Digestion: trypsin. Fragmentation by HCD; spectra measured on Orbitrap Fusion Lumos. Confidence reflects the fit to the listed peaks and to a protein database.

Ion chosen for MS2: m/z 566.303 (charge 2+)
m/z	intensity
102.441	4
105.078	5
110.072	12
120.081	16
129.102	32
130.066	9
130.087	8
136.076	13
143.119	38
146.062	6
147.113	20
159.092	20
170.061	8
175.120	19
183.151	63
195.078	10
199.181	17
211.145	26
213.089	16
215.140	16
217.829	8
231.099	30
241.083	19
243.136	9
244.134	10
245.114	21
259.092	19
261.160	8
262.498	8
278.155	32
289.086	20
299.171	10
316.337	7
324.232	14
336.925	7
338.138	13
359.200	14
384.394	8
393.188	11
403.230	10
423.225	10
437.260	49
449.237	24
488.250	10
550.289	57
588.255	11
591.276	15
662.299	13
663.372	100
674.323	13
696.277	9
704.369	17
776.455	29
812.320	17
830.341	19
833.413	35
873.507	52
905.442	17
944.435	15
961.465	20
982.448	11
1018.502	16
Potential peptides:
1) EEPILTSTNK, probability 99%
Matched intensity: 40%; Bonds covered: 7 of 9
Peaks accounted for:
* 147.113 = y1
* 261.160 = y2
* 449.237 = y4
* 550.289 = y5
* 663.372 = y6
* 776.455 = y7
* 873.507 = y8
* 437.260 = y8²⁺
* 259.092 = b2
* 129.102 = y1-H2O
* 130.087 = y1-NH3
* 244.134 = y2-NH3
* 241.083 = b2-H2O
* 338.138 = b3-H2O
* 231.099 = a2
* 324.232 = internal-PIL